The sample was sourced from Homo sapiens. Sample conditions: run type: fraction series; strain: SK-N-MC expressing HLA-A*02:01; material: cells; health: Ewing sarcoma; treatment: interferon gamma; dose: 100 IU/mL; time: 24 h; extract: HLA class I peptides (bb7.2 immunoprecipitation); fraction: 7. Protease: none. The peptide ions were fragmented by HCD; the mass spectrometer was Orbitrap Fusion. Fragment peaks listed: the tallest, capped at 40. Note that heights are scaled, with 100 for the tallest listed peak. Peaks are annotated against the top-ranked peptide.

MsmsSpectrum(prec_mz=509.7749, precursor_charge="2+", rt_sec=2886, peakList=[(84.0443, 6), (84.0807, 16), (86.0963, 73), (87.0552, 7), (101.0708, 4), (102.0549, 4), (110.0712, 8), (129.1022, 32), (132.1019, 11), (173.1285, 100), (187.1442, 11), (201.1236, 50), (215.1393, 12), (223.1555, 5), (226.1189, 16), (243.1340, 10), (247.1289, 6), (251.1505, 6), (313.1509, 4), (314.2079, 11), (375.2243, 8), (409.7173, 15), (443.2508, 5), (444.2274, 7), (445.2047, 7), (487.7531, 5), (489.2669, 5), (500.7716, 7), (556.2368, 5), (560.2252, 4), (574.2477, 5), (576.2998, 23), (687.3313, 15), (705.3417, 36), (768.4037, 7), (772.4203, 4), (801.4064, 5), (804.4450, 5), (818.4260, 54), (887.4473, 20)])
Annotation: 132.1019 y1, 247.1289 y2, 375.2243 y3, 489.2669 y4, 576.2998 y5, 705.3417 y6, 818.4260 y7, 409.7173 y7^2+, 201.1236 b2, 314.2079 b3, 443.2508 b4, 772.4203 b7, 887.4473 b8, 444.2274 b8^2+, 687.3313 y6-H2O, 801.4064 y7-NH3, 173.1285 a2, 500.7716 parent-H2O^2+, 215.1393 int LE-CO, 243.1340 int LE, 445.2047 int SNKD, 84.0443 E-H2O immonium, 84.0807 K-NH3 immonium, 86.0963 L/I immonium, 87.0552 N immonium, 102.0549 E immonium
First choice: SLLESNKDL, 99%
Modified residues: none; Share of listed intensity explained: 82%; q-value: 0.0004; Protein's organism: Homo sapiens; Measured neutral mass: 1017.535 Da; Order taken from the database: S1-L2